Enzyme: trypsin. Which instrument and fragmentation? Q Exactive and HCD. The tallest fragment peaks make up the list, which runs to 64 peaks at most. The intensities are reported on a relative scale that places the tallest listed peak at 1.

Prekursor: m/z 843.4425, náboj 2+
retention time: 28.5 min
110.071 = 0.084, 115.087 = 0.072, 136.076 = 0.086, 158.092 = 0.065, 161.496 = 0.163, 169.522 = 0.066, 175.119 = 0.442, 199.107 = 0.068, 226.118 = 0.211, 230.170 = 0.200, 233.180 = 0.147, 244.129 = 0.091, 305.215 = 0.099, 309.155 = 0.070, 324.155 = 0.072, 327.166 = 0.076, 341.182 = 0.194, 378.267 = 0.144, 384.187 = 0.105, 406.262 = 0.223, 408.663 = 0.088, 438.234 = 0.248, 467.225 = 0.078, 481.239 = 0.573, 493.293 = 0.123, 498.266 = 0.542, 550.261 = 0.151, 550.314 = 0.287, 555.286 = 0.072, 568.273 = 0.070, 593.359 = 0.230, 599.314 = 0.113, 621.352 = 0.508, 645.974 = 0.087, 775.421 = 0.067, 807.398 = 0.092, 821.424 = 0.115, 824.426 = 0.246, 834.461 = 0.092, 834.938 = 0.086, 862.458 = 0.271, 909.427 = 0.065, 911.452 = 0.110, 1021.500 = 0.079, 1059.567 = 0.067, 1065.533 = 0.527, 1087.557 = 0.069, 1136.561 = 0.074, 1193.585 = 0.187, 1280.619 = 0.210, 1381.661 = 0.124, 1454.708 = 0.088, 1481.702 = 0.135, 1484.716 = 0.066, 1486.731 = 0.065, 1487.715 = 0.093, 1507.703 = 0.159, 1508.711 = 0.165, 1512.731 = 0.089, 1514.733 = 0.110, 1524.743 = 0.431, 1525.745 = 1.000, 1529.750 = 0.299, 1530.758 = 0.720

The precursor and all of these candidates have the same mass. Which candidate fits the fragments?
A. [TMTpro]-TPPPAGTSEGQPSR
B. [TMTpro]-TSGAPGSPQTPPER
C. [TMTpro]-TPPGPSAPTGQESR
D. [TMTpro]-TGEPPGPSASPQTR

Best fit: B
b and y ions matched to peaks: 3 for A, 15 for B, 3 for C and 3 for D.

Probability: 0.99
Ions assigned: 158.092 [y1-NH3], 175.119 [y1], 199.107 [int(TP)], 226.118 [int(PQ)], 305.215 [whole tag], 309.155 [int(PQT-H2O)], 324.155 [int(PPE)], 327.166 [int(PQT)], 378.267 [a1], 384.187 [y3-NH3], 406.262 [b1], 467.225 [int(PGSPQ)], 481.239 [y4-NH3], 493.293 [b2], 498.266 [y4], 550.314 [b3], 568.273 [int(PGSPQT)], 593.359 [a4], 599.314 [y5], 621.352 [b4], 775.421 [b6], 807.398 [y7-NH3], 824.426 [y7], 834.461 [a7], 862.458 [b7], 911.452 [y8], 1065.533 [y10], 1136.561 [y11], 1193.585 [y12], 1280.619 [y13]